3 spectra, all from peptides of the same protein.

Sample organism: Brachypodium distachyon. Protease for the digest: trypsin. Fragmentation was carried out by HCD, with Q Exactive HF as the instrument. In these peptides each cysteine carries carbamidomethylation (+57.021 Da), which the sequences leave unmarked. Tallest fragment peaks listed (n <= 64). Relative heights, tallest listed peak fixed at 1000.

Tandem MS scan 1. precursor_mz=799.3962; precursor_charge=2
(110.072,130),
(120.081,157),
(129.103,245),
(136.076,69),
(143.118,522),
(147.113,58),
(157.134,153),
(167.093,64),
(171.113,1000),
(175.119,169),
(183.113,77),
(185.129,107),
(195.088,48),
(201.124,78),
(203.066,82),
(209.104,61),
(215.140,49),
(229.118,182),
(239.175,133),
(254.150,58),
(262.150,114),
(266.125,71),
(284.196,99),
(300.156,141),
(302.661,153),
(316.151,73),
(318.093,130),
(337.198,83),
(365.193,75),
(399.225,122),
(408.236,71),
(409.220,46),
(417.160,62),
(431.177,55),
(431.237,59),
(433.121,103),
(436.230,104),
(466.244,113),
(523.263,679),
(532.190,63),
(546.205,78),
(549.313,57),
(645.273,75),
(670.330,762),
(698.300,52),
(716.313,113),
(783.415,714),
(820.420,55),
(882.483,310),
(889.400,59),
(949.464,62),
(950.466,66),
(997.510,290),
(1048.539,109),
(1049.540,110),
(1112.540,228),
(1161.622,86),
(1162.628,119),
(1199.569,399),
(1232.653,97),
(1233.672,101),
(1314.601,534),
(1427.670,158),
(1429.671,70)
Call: VALDSDDVLFGGFSR
Reliability: confident, 99%
Fragment ions: {"120.081": "imm. F", "143.118": "a2", "157.134": "int AL-CO", "171.113": "b2", "175.119": "y1", "185.129": "int AL", "201.124": "int LD-CO", "203.066": "int DS", "229.118": "int LD", "262.150": "y2", "284.196": "b3", "300.156": "int ALD", "316.151": "int LDS", "318.093": "int DSD", "399.225": "b4", "409.220": "y3", "417.160": "int SDDV", "431.177": "int LDSD", "433.121": "int DSDD", "466.244": "y4", "523.263": "y5", "670.330": "y6", "698.300": "b7-H2O", "716.313": "b7", "783.415": "y7", "882.483": "y8", "997.510": "y9", "1112.540": "y10", "1199.569": "y11", "1314.601": "y12", "1427.670": "y13"}

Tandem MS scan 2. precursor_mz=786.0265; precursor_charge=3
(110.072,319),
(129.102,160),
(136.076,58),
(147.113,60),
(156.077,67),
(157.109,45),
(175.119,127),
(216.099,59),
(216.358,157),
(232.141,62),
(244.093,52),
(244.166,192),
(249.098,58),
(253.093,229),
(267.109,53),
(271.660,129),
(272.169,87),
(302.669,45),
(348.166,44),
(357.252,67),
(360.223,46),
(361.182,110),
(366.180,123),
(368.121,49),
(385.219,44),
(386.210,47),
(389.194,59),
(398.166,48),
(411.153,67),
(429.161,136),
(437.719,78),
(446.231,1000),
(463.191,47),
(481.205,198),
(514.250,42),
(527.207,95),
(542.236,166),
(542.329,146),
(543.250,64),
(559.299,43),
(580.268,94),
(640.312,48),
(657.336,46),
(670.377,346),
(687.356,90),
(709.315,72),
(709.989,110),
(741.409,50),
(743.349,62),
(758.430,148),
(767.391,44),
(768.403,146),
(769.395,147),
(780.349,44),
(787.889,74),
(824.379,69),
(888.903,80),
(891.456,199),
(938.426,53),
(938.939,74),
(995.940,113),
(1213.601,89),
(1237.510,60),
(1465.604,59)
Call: LDHDVEYFTTEDPHDNRPR
Reliability: confident, 99%
Fragment ions: {"110.072": "imm. H", "136.076": "imm. Y", "157.109": "y1-H2O", "175.119": "y1", "253.093": "int DH", "271.660": "y4(2+)", "272.169": "y2", "348.166": "b3-H2O", "366.180": "b3", "368.121": "int DHD", "389.194": "y6-NH3(2+)", "437.719": "y7-NH3(2+)", "446.231": "y7(2+)", "463.191": "b4-H2O", "481.205": "b4", "580.268": "b5", "640.312": "y5-NH3", "657.336": "y5", "709.315": "b6", "709.989": "y17(3+)", "780.349": "precursor-NH3(3+)", "824.379": "y13(2+)", "888.903": "y14(2+)", "891.456": "y7", "938.426": "y15(2+)", "995.940": "y16(2+)", "1465.604": "b12"}

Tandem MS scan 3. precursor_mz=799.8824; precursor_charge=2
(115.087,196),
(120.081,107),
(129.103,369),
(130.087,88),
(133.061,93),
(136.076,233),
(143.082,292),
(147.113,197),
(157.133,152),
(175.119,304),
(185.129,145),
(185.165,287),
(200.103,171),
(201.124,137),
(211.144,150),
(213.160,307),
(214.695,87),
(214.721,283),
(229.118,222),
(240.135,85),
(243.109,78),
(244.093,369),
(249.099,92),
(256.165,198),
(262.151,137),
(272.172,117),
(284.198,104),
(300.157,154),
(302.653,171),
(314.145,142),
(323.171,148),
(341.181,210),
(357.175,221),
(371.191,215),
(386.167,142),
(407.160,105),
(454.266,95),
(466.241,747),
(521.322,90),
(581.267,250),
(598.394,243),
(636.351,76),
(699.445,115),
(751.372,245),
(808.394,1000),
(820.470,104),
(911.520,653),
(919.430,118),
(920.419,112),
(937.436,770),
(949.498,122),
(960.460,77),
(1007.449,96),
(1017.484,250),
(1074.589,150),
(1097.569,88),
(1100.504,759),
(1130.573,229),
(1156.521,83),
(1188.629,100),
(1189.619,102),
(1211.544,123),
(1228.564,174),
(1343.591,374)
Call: AAIDQYEGGLDGFSR
Reliability: confident, 99%
Fragment ions: {"115.087": "a2", "120.081": "imm. F", "136.076": "imm. Y", "143.082": "b2", "157.133": "int AI-CO", "175.119": "y1", "185.129": "int AI", "201.124": "int ID-CO", "229.118": "int ID", "244.093": "int DQ", "256.165": "b3", "262.151": "y2", "300.157": "int AID", "357.175": "int IDQ", "371.191": "b4", "466.241": "y4", "581.267": "y5", "751.372": "y7", "808.394": "y8", "919.430": "y9-H2O", "920.419": "y9-NH3", "937.436": "y9", "1100.504": "y10", "1211.544": "y11-NH3", "1228.564": "y11", "1343.591": "y12"}

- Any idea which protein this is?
  1,4-alpha-glucan branching enzyme (LOC100831694, A0A0Q3I8Q1).

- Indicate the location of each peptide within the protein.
  AAIDQYEGGLDGFSR (179-193), VALDSDDVLFGGFSR (780-794), LDHDVEYFTTEDPHDNRPR (795-813).

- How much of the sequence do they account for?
  Residue count: 49 covered of 831 total (6%).